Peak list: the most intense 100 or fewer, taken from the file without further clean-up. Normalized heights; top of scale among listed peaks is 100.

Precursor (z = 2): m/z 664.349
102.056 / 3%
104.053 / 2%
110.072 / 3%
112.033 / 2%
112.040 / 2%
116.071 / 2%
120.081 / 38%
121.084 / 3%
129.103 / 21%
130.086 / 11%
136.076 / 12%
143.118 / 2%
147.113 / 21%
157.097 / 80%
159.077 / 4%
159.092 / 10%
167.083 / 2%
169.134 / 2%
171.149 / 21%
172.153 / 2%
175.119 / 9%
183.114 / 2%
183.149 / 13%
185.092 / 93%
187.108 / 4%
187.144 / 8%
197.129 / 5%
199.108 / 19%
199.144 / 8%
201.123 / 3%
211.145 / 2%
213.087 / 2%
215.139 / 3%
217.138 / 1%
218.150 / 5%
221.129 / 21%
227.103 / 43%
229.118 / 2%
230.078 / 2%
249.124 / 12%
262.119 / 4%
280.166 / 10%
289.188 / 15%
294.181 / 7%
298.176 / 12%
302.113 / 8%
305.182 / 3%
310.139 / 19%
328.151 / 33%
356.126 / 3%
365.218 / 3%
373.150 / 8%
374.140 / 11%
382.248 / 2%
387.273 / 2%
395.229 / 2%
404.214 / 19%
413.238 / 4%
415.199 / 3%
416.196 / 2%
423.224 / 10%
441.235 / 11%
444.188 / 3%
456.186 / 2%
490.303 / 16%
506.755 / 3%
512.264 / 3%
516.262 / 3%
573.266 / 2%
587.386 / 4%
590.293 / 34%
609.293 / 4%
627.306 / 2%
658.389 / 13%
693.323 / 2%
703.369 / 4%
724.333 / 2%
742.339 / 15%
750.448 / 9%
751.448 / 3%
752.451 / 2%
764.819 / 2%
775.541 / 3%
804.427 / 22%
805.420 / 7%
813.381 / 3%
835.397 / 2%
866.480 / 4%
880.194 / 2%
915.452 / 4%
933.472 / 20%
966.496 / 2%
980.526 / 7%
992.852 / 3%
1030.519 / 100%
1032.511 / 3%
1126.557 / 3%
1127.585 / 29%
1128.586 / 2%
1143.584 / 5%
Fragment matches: 147.113 y1, 218.150 y2, 289.188 y3, 404.214 y4, 590.293 y5, 804.427 y7, 933.472 y8, 1030.519 y9, 185.092 b2, 298.176 b3, 395.229 b4, 129.103 y1-H2O, 130.086 y1-NH3, 201.123 y2-NH3, 573.266 y5-NH3, 915.452 y8-H2O, 506.755 y9-H2O^2, 167.083 b2-H2O, 280.166 b3-H2O, 157.097 a2, 183.149 int. PL-CO, 187.144 int. TI-CO, 197.129 int. TI-H2O, 199.108 int. PE-CO, 211.145 int. PL, 215.139 int. TI, 227.103 int. PE, 302.113 int. WD, 310.139 int. PET-H2O, 328.151 int. PET, 373.150 int. WDA, 415.199 int. IWD, 441.235 int. LPET, 444.188 int. WDAA, 742.339 int. PETIWD, 102.056 immonium E, 159.092 immonium W
Candidates, best first:
1) SPLPETIWDAAK [99%]
Modifications: none | Calculated monoisotopic mass: 1326.6820 Da | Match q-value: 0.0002 | From protein: L-seryl-tRNA(Sec) selenium transferase (selA, S6A1R4) | Position in protein: 97-108 | Precursor neutral mass: 1326.683 Da | Stretches of unproven order: S1-P2, T6-I7

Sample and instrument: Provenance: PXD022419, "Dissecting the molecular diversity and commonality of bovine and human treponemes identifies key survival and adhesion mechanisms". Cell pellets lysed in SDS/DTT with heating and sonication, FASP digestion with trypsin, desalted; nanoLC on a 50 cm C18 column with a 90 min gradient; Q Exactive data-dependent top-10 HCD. Recorded for this sample: organism: Treponema pedis; material: cell pellet. Cleaved with trypsin. Spectra were acquired on Q Exactive.